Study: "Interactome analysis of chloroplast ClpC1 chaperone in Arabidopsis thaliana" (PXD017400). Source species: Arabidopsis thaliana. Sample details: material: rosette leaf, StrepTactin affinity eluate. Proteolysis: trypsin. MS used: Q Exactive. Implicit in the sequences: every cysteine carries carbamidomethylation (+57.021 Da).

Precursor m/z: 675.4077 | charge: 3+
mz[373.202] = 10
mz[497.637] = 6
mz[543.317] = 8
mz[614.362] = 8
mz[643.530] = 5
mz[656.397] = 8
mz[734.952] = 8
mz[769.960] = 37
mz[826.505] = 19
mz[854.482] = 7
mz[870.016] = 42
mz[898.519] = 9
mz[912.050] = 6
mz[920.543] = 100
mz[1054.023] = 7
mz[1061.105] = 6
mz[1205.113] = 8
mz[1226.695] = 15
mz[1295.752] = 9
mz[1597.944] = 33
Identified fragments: 543.317 [y5]; 656.397 [y6 +I]; 898.519 [y8 +EL]; 1226.695 [y11 +EAK]; 769.960 [y14++ +ALK]; 826.505 [y15++ +L]; 870.016 [y16++ +S]; 920.543 [y17++ +T]; 373.202 [b4]
Matches: {"ALTSLALKEAKELIEGLPK": 0.90}
Formula: C92H162N22O28 | Precursor mass error: +4.1 ppm | Backbone bonds with an ion: 8 of 18 | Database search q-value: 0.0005 | Neutral mass: 2023.201 Da | Order not shown by the fragments: A1-L2, A6-K8, E9-K11, E12-L13, E15-K19